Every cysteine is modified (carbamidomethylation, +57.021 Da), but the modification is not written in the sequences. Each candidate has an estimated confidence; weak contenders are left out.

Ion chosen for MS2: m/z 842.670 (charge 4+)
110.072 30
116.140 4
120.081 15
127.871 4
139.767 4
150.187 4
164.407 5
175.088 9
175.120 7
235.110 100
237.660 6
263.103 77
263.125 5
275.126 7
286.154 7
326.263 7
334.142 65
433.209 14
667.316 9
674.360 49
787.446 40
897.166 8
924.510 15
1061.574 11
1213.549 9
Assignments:
* 175.120 = y1
* 674.360 = y6
* 787.446 = y7
* 924.510 = y8
* 1061.574 = y9
* 263.103 = b2
* 334.142 = b3
* 433.209 = b4
* 286.154 = y2-17
* 235.110 = a2
* 275.126 = internal-HH
* 110.072 = H immonium
* 120.081 = F immonium
Assignment: DFAVLEDHTLAHSLQEQEIEHHLASNVQR selected as M+1
Conf.: 85%
Other possibilities: anything else, probability 15%
PTMs: none
Monoisotopic mass: 3365.6389 Da
Share of listed intensity explained: 86%
Species: Homo sapiens
Neutral mass: 3366.651 Da (M+1 peak)
Residues the ladder does not order: D1-F2, L5-E20, A24-Q28

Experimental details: Sample source (organism): Homo sapiens. Enzyme used for proteolysis: trypsin. Note that fragmentation was by HCD.